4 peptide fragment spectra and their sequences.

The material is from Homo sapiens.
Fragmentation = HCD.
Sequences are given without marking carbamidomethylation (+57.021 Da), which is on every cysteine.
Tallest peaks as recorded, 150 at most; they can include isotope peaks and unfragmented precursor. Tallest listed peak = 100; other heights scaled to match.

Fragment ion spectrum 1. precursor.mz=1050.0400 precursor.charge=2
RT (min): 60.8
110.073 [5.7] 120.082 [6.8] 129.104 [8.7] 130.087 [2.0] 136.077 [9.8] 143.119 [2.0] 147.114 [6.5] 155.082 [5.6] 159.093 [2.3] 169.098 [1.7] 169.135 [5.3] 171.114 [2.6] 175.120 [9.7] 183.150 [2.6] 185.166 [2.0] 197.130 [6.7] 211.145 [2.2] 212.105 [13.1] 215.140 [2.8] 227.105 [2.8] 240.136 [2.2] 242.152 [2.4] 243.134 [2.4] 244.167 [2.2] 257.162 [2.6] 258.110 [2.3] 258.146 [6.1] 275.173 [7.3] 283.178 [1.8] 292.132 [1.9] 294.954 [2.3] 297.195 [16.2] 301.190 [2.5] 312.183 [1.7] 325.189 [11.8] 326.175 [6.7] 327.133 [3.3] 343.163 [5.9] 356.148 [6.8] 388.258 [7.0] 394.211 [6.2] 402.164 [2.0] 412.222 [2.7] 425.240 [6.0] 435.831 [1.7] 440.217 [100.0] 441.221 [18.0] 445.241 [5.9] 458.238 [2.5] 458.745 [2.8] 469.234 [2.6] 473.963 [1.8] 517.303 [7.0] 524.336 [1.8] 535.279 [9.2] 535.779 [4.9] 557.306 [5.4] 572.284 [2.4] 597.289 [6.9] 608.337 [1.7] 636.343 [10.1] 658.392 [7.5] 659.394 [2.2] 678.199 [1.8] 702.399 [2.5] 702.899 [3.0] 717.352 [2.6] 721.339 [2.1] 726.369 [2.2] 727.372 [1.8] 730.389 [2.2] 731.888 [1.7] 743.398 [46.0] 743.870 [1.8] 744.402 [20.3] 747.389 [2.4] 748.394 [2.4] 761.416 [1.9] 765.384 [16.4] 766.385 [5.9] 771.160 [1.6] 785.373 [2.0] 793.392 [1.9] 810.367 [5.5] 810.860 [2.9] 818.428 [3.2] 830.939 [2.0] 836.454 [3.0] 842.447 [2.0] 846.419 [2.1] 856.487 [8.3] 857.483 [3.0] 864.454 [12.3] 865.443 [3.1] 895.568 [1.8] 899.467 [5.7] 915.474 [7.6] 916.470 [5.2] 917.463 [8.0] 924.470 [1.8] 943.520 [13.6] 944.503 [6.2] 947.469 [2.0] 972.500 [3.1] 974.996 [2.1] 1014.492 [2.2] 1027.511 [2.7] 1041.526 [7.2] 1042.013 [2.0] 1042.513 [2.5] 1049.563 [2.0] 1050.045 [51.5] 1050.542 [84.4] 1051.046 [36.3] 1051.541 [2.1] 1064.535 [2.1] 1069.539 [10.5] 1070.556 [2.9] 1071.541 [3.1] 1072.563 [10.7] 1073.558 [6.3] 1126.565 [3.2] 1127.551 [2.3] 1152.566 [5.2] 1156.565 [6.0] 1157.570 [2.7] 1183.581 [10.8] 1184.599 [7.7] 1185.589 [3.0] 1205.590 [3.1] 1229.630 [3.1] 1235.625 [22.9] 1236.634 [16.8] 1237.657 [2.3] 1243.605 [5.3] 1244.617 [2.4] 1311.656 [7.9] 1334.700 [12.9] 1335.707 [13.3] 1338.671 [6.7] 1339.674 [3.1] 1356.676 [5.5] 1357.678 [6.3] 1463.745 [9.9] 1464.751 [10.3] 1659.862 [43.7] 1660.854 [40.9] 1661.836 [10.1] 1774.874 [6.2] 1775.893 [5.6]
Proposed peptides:
1. PGGLDPVEVYESLPEELQK (99%)
Modifications: none; Elemental formula: C94H147N21O33; Calculated monoisotopic mass: 2098.0470 Da; Mass error: +8.8 ppm; Protein match: Hsp90 co-chaperone Cdc37 (CDC37, Q16543); Location: 289-307; Protein's organism: Homo sapiens; Observed mass: 2098.065 Da
Annotation:
y1	147.114
y2	275.173
y3	388.258
y4	517.303
y6	743.398
y7	856.487
y8	943.520
y9	1072.563
y10	1235.625
y11	1334.700
y12	1463.745
y14	1659.862
y15	1774.874
y16^2+	944.503
b2	155.082
b3	212.105
b4	325.189
b5	440.217
b7	636.343
b8	765.384
b9	864.454
b10	1027.511
b11	1156.565
b12	1243.605
b13	1356.676
y1-18	129.104
y1-17	130.087
y2-18	257.162
y2-17	258.146
y6-17	726.369
b13-18	1338.671
a4	297.195
a5	412.222
a9	836.454
parent-17^2+	1041.526
parent^2+	1050.045
int. GL-28	143.119
int. PV-28	169.135
int. GL	171.114
int. LP-28	183.150
int. PV	197.130
int. LP	211.145
int. EL-28	215.140
int. PE	227.105
int. LQ	242.152
int. EL	243.134
int. LDP	326.175
int. GGLD	343.163
int. PEE	356.148
int. LDPV	425.240
int. LPEE	469.234
int. PEELQ	597.289
int. PVEVYE	717.352
immonium Y	136.077
b5 13C	441.221
y6-17 13C	727.372
y6 13C	744.402
b8 13C	766.385
y7 13C	857.483
parent^2+ 13C	1050.542
parent^2+ 13C2	1051.046
parent^2+ 13C3	1051.541
y9 13C	1073.558
b11 13C	1157.570
y10 13C	1236.634
b12 13C	1244.617
y11 13C	1335.707
b13-18 13C	1339.674
b13 13C	1357.678
y12 13C	1464.751
y14 13C	1660.854

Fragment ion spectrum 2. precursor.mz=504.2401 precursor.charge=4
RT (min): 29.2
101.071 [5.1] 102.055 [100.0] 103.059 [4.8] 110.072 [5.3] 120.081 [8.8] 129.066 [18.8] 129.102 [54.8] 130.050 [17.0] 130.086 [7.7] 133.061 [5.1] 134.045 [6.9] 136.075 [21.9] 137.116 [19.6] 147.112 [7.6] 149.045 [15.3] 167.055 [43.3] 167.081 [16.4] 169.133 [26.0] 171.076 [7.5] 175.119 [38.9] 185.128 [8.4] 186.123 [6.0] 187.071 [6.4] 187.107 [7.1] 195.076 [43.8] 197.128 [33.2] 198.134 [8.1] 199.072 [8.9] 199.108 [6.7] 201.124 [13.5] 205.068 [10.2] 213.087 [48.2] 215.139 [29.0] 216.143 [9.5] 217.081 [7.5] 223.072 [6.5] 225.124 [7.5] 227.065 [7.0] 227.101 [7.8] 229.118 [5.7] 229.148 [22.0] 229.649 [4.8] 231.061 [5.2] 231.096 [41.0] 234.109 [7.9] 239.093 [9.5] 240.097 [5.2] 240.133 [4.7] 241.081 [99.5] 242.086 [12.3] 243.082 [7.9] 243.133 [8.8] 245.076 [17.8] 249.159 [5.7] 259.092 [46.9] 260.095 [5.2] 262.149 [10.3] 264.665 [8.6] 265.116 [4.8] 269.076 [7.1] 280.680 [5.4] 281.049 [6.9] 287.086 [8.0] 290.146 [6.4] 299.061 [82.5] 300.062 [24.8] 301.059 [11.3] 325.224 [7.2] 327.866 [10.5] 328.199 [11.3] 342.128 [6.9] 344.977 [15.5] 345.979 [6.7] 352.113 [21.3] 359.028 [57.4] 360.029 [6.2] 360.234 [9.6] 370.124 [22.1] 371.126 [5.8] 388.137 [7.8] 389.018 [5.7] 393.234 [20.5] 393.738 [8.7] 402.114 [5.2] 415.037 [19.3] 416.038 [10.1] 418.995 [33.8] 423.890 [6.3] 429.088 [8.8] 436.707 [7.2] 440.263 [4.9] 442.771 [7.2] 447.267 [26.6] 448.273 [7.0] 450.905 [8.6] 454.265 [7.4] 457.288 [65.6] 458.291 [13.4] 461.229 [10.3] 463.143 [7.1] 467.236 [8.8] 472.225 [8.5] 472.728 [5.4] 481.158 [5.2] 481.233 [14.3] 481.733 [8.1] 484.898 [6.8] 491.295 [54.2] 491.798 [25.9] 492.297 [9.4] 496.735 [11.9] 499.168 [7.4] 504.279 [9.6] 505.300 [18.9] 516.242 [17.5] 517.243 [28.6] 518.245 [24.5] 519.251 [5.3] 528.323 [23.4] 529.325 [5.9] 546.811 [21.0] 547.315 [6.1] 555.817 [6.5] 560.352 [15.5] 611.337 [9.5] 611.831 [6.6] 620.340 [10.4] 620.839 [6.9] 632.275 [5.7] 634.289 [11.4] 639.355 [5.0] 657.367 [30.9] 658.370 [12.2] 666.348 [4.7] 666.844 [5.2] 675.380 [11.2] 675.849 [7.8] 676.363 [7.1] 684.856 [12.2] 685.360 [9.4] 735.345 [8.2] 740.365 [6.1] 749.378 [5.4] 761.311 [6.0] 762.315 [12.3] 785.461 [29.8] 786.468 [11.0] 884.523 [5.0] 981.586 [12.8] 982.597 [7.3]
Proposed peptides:
1. EEEEEEEEPVKEAPGKR (99%)
Modifications: none; Elemental formula: C83H132N22O36; Calculated monoisotopic mass: 2012.9175 Da; Mass error: +6.9 ppm; Protein match: Nucleolin (NCL, P19338); Location: 264-280; Protein's organism: Homo sapiens; Observed mass: 2012.931 Da
Annotation:
y1	175.119
y3	360.234
y4	457.288
y4^2+	229.148
y5	528.323
y5^2+	264.665
y6	657.367
y7	785.461
y7^2+	393.234
y8	884.523
y8^2+	442.771
y9	981.586
y9^2+	491.295
y9^3+	327.866
y10^2+	555.817
y11^2+	620.340
y12^2+	684.856
y13^2+	749.378
b2	259.092
b3	388.137
y4-17	440.263
y6-18	639.355
y10-18^2+	546.811
y11-18^2+	611.337
y11-17^2+	611.831
y12-18^2+	675.849
b2-18	241.081
b3-18	370.124
b4-18	499.168
a1	102.055
a2	231.096
int. PVK	325.224
int. EPVK	454.265
a1 13C	103.059
y4^2+ 13C	229.649
b2-18 13C	242.086
b2 13C	260.095
y9^3+ 13C	328.199
b3-18 13C	371.126
y7^2+ 13C	393.738
y4 13C	458.291
y9^2+ 13C	491.798
y9^2+ 13C2	492.297
y5 13C	529.325
y10-18^2+ 13C	547.315
y11^2+ 13C	620.839
y6 13C	658.370
y12^2+ 13C	685.360
y7 13C	786.468
y9 13C	982.597

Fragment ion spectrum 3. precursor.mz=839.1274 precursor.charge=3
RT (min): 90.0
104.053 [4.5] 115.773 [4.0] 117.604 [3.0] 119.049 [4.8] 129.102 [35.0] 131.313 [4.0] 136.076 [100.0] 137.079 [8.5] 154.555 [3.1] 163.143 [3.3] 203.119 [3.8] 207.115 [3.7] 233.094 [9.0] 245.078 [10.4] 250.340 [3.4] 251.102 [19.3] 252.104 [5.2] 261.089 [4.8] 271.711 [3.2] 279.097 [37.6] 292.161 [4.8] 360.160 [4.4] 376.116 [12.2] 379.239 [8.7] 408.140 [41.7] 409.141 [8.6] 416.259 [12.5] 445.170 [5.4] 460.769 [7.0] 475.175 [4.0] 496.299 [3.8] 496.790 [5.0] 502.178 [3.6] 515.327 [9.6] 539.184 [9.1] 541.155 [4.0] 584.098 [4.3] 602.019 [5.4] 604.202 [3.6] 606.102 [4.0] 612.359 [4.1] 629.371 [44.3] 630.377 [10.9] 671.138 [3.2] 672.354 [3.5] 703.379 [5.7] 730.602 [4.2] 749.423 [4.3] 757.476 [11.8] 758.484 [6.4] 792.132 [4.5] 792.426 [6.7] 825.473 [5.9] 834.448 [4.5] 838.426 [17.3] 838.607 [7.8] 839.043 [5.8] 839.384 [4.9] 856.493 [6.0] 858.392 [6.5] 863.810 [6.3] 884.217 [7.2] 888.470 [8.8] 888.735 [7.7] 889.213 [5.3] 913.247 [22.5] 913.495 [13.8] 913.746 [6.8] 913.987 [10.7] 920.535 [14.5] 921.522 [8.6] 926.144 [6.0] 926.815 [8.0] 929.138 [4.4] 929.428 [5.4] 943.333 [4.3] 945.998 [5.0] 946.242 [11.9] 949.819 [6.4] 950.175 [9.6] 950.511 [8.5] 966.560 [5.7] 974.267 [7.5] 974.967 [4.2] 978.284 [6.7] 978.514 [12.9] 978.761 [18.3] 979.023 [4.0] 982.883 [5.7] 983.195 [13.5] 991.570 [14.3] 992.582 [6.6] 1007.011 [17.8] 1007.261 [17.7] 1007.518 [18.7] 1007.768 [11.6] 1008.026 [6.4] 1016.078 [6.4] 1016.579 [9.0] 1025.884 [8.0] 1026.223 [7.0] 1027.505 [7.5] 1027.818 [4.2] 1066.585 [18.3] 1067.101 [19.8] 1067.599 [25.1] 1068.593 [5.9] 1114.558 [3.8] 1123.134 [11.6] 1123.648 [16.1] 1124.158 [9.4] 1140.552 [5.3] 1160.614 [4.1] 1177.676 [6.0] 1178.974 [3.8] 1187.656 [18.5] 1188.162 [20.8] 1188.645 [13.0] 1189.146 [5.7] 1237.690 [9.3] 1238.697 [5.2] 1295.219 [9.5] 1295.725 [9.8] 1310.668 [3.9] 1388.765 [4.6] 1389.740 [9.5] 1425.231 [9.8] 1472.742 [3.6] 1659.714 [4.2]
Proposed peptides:
1. [Acetyl]-VELTVEERNLLSVAYKNVIGAR (90%)
Modifications: acetylation on the N-terminus; Elemental formula: C111H187N31O35; Calculated monoisotopic mass: 2514.3806 Da; Mass error: -8.0 ppm; Protein match: 14-3-3 protein epsilon (YWHAE, P62258); Location: 35-56; Protein's organism: Homo sapiens; Observed mass: 2514.360 Da
Annotation:
y4	416.259
y5	515.327
y6	629.371
y7	757.476
y7^2+	379.239
y8	920.535
y8^2+	460.769
y9	991.570
y11	1177.676
y18^2+	1016.078
y19^2+	1066.585
y20^2+	1123.134
y21^2+	1187.656
immonium Y	136.076
immonium Y 13C	137.079
y6 13C	630.377
y7 13C	758.484
y9 13C	992.582
y18^2+ 13C	1016.579
y21^2+ 13C	1188.162

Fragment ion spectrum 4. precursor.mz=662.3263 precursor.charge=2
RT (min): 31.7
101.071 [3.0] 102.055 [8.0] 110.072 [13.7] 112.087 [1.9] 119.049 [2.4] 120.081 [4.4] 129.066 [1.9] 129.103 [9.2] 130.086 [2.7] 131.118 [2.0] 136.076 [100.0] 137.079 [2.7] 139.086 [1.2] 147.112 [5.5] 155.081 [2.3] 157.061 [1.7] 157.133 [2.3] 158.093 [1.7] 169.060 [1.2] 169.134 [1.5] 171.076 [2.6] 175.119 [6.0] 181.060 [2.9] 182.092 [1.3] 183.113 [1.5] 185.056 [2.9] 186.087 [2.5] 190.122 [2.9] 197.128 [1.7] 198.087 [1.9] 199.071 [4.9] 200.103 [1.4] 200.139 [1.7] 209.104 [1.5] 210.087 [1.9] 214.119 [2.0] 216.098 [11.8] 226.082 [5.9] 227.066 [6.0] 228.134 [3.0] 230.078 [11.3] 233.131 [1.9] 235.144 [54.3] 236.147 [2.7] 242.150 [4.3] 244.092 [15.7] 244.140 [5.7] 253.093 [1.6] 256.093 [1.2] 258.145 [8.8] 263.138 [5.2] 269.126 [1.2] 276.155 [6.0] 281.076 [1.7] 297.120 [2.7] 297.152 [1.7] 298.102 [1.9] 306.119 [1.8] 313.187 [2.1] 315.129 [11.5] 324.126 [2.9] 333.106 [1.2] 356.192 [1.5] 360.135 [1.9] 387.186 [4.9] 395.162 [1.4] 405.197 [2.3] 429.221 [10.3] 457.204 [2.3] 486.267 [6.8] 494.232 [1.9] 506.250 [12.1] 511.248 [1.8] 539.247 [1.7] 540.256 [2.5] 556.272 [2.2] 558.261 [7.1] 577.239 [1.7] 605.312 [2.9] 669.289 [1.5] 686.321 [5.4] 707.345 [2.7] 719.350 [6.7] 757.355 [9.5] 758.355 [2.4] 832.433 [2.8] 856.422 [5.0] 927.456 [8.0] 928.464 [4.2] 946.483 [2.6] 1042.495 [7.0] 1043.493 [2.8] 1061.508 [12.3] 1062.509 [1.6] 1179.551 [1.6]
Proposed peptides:
1. YVN[Deamidated]NLNVTEEK (95%)
Modifications: deamidation on N3; Elemental formula: C57H90N14O22; Calculated monoisotopic mass: 1322.6354 Da; Mass error: +2.0 ppm; Protein match: Superoxide dismutase [Mn], mitochondrial (SOD2, P04179); Location: 58-68; Protein's organism: Homo sapiens; Observed mass: 1322.638 Da
Annotation:
y1	147.112
y2	276.155
y3	405.197
y4	506.250
y5	605.312
y6	719.350
y7	832.433
y8	946.483
y9	1061.508
b2	263.138
y1-18	129.103
y1-17	130.086
y2-18	258.145
y3-18	387.186
a2	235.144
int. NL-28	200.139
int. NV	214.119
int. NL	228.134
int. N[Deamidated]N	230.078
int. N[Deamidated]NLN	457.204
immonium E	102.055
immonium Y	136.076
immonium Y 13C	137.079
a2 13C	236.147
y9 13C	1062.509